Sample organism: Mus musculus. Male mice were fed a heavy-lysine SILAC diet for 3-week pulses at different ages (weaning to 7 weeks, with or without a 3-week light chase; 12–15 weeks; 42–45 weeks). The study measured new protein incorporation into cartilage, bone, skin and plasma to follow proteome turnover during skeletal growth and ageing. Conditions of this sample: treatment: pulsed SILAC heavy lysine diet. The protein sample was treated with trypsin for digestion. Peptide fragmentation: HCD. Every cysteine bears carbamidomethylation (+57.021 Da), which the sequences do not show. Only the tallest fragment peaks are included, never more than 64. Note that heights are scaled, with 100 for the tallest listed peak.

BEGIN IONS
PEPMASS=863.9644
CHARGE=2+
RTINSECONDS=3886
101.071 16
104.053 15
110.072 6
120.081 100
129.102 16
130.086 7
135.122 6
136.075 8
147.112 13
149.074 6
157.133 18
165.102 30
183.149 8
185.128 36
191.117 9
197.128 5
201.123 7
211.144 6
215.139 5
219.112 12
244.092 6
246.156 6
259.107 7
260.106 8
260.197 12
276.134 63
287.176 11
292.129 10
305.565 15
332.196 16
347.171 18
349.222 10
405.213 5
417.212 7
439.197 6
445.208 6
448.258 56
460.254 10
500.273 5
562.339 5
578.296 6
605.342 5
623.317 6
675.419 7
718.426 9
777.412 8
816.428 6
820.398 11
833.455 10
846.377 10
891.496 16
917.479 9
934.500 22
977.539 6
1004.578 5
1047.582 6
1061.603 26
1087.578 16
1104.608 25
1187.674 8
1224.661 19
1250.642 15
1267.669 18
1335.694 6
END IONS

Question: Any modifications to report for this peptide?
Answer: Yes, this peptide carries citrullination on R11.

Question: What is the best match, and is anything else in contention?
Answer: IAFQYGITDLR[Deamidated]GMLK
Certainty: 0.90

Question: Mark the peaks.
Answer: 101.071 (immonium Q) | 104.053 (immonium M) | 120.081 (immonium F) | 129.102 (y_1-H2O) | 130.086 (y_1-NH3) | 136.075 (immonium Y) | 147.112 (y_1) | 157.133 (a_2) | 185.128 (b_2) | 191.117 (internal AF-CO) | 197.128 (internal IT-H2O) | 215.139 (internal IT) | 219.112 (internal AF) | 260.197 (y_2) | 276.134 (internal FQ) | 292.129 (internal QY) | 332.196 (b_3) | 347.171 (internal AFQ) | 439.197 (internal FQY) | 448.258 (y_4) | 460.254 (b_4) | 605.342 (y_5) | 623.317 (b_5) | 718.426 (y_6) | 816.428 (y_7-NH3) | 833.455 (y_7) | 917.479 (y_8-NH3) | 934.500 (y_8) | 1047.582 (y_9) | 1087.578 (y_10-NH3) | 1104.608 (y_10) | 1250.642 (y_11-NH3) | 1267.669 (y_11)

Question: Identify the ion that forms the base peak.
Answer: m/z: 120.081 | Ion: immonium F | Description: the immonium ion of phenylalanine

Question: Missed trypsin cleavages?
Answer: No missed cleavages.

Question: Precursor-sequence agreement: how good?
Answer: Error +1.1 ppm vs. calculated m/z 863.9635.

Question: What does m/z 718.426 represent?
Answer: Peak at m/z 718.426, assigned y_6: the last 6 residues (LRGMLK), charge 1+.